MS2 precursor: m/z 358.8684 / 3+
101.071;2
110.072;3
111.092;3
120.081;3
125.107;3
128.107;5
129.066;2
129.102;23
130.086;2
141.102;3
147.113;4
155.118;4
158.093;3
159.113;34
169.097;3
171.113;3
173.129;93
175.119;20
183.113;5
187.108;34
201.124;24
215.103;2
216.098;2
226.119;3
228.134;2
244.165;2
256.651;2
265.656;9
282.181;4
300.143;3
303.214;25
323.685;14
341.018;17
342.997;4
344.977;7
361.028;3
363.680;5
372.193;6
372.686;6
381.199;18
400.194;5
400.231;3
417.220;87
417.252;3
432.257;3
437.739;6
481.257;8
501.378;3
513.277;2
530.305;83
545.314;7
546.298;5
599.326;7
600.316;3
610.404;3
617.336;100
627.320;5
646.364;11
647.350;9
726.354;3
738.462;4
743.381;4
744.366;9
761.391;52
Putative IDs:
1. LSIN[Deamidated]TQNKR [0.98]
Modified residues: deamidation on N4 | Elemental formula: C44H79N15O16 | Theoretical neutral mass: 1073.5829 Da | Mass error: +0.4 ppm | Intensity explained: 38% | Backbone bonds with an ion: 7 of 8 | From protein: Complement C3 (C3, Q2UVX4) | Protein positions: 407-415 | Neutral mass: 1073.583 Da
Fragment matches: 101.071 imm Q; 158.093 y1-NH3; 173.129 a2; 175.119 y1; 183.113 b2-H2O; 201.124 b2; 303.214 y2; 323.685 y5++; 372.193 y6-H2O++; 372.686 y6-NH3++; 381.199 y6++; 400.231 y3-NH3; 437.739 y7++; 481.257 y8++; 545.314 y4; 646.364 y5; 743.381 y6-H2O; 744.366 y6-NH3; 761.391 y6

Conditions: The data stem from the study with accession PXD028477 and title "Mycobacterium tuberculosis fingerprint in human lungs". The study's record names Homo sapiens and Mycobacterium tuberculosis H37Rv. Conditions of this sample: material: exhaled breath condensate; extract: total protein, trypsin digest. The proteins were cleaved with trypsin. Instrument | Q Exactive HF-X.